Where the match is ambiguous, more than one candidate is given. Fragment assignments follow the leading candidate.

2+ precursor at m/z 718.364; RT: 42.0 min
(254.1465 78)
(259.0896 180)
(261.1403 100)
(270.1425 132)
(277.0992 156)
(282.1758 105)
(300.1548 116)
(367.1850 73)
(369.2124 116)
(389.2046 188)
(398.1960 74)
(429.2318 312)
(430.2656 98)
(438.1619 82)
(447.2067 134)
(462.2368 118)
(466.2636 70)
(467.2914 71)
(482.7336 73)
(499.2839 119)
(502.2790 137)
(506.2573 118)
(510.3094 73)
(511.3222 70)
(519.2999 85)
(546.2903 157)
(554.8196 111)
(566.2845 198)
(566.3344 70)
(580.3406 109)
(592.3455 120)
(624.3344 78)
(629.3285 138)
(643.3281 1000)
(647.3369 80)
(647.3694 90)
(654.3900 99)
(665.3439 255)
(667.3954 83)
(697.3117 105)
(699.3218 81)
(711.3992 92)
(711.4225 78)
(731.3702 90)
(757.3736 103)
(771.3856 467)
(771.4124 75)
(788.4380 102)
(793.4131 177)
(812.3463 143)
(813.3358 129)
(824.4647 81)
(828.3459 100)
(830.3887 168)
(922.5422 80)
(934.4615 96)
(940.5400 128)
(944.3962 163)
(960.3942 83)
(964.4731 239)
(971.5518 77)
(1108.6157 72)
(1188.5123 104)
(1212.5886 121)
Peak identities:
| m/z | ion |
|---|---|
| 259.09 | y2-18 |
| 270.14 | b3-18 |
| 277.10 | y2 |
| 300.15 | int(GLE) |
| 389.20 | b4 |
| 447.21 | y4 |
| 502.28 | b5 |
| 506.26 | int(TLYQ) |
| 643.33 | y6 |
| 647.34 | b6-18 |
| 665.34 | b6 |
| 771.39 | y7 |
| 793.41 | b7 |
| 934.46 | y8 |
Sequences that fit:
- TSVTLYQPVGLEE 99%
PTMs: none
Matched intensity: 38%
Cleavages seen: 6 of 12
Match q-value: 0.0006
From protein: ADP-ribosylglycohydrolase (CCNA_01939, A0A0H3C947)
Position in protein: 2-14
Species: Caulobacter vibrioides
Order not fixed by the main ion series: T1-T4, P8-V9, G10-L11

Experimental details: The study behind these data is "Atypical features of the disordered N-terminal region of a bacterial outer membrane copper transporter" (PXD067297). Source species: Caulobacter vibrioides NA1000. Sample details: strain: NA1000; medium: PYE. The peptides come from proteins digested with trypsin. The measurements were made on timsTOF Pro.